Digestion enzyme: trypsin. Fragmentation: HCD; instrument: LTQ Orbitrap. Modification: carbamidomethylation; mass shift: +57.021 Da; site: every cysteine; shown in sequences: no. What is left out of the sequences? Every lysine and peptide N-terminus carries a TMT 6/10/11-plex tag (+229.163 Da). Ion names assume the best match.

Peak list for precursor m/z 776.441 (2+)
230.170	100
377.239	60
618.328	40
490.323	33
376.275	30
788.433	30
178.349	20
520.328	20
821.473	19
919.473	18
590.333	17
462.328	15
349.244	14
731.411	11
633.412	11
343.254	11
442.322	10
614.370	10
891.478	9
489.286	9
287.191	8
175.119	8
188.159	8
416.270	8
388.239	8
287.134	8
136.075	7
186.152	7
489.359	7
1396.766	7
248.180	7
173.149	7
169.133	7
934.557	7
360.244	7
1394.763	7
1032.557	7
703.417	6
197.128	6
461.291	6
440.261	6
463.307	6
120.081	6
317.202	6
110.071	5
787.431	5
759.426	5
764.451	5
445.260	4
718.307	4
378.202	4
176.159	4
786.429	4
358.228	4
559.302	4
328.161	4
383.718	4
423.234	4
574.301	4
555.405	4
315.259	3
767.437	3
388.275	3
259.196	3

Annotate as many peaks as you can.
y1 +K	376.275
y2 +S	463.307
y3 +G	520.328
y4 +I	633.412
y5 +M	764.451
y6 +G	821.473
y7 +I	934.557
b1 +G	287.191
b2 +T	388.239
b3 +T	489.286
b4 +E	618.328
b5 +I	731.411
b6 +G	788.433
b7 +M	919.473
b8 +I	1032.557
a1	259.196
a2	360.244
a3	461.291
a4	590.333
a5	703.417
a7	891.478
parent-H2O²⁺	767.437
tag ion	230.170

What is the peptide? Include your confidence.
  GTTEIGMIGSK	0.99

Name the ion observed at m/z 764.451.
Peak at m/z 764.451, assigned y5: the last 5 residues (MIGSK), charge 1+.

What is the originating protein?
Pleckstrin homology domain-containing family A member 5 (PLEKHA5, Q9HAU0, Homo sapiens), residues 780 to 790.

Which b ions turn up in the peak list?
b1, b2, b3, b4, b5, b6, b7 and b8.